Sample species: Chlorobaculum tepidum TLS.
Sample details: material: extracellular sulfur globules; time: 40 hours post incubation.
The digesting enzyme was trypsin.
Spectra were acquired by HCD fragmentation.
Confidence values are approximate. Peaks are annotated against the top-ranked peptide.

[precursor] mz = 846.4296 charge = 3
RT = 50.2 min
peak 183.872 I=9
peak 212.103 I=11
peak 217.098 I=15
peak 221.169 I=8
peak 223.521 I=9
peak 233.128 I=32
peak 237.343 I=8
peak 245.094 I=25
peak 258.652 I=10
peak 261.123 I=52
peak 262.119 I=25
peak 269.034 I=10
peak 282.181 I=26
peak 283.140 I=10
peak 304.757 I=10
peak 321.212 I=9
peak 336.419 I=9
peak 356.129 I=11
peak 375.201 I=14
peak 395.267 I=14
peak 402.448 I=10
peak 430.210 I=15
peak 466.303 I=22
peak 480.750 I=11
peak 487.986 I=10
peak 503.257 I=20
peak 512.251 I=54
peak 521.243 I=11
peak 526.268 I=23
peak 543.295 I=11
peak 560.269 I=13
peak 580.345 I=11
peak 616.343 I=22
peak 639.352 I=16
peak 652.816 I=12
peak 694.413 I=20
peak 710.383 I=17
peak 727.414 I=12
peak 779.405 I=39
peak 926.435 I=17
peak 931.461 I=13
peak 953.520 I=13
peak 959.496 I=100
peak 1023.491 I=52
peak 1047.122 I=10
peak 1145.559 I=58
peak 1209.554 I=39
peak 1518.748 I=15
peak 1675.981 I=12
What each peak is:
375.201  y3 +AER
503.257  y4 +Q
616.343  y5 +I
779.405  y6 +Y
926.435  y7 +M[Oxidation]
1023.491  y8 +P
512.251  y8++
1209.554  y10 +GE
262.119  b2 +FN
430.210  b4 +PA
543.295  b5 +L
727.414  b7 +LA
959.496  y8-CH4SO
1145.559  y10-CH4SO
652.816  y11-H2O++
245.094  b2-NH3
526.268  b5-NH3
639.352  b6-NH3
710.383  b7-NH3
212.103  internal NP
233.128  internal PY-CO
261.123  internal PY
282.181  internal PAL
283.140  internal NPA
395.267  internal PALL
466.303  internal PALLA
521.243  internal PM[Oxidation]YI
560.269  internal PYIGE
Match: FNPALLAVEPYIGEPM[Oxidation]YIQAER - 0.99
Molecular formula: C117H177N27O34S; Monoisotopic mass: 2536.2672 Da; From protein: Oxidoreductase, Gfo/Idh/MocA family (CT0991, Q8KDQ4); Location: 125-146; Neutral mass: 2536.267 Da; Stretches of unproven order: F1-N2, P3-A4, L6-A7, V8-I12, G13-E14, A20-R22